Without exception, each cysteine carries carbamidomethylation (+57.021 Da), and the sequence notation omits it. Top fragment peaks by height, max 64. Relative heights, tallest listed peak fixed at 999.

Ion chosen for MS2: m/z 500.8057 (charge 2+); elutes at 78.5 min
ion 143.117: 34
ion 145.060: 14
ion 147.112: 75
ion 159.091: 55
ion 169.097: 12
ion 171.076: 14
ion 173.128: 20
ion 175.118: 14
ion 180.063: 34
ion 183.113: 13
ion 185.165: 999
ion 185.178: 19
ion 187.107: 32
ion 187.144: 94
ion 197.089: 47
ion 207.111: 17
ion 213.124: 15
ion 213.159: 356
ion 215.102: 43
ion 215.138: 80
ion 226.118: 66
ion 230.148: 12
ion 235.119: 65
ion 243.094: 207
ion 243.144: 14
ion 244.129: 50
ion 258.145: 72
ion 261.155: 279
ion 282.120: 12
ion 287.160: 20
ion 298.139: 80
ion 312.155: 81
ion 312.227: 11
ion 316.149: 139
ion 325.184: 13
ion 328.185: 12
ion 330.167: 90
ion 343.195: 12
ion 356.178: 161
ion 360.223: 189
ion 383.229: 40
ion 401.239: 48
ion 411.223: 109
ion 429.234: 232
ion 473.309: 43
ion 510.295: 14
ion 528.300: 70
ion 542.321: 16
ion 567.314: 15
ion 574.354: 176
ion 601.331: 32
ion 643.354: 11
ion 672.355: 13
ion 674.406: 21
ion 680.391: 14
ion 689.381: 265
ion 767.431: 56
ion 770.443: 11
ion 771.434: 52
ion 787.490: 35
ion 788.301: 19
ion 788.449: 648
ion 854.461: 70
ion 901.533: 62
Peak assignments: y1 +K = 147.112 | y2 +N = 261.155 | y3 +V = 360.223 | y4 +L = 473.309 | y5 +T = 574.354 | y6 +D = 689.381 | y7 +V = 788.449 | y8 +I = 901.533 | b2 +VI = 213.159 | b3 +V = 312.227 | b5 +DT = 528.300 | y2-H2O = 243.144 | y2-NH3 = 244.129 | y3-NH3 = 343.195 | y6-NH3 = 672.355 | y7-H2O = 770.443 | b5-H2O = 510.295 | a2 = 185.165 | int VD-CO = 187.107 | int TL-CO = 187.144 | int VD = 215.102 | int TL = 215.138 | int VDT-H2O = 298.139 | int DTL-H2O = 312.155 | int VDT = 316.149 | int IVD = 328.185 | int DTL = 330.167 | int IVDT = 429.234
Best match: VIVDTLVNK
Chance of being right: 0.99
Modified residues: none
Molecular formula: C45H81N11O14
Share of listed intensity explained: 74%
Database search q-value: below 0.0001
Protein match: Protein translocase subunit SecD (secD, Q6MKZ2)
Position in protein: 548-556
Organism: Bdellovibrio bacteriovorus
Order not shown by the fragments: none

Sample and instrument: Recorded for this sample: organism: Bdellovibrio bacteriovorus; material: cells; extract: whole cell extract; method: Q Exactive, HCD, 120 min gradient. Digestion was done with trypsin. Fragmentation was carried out by HCD.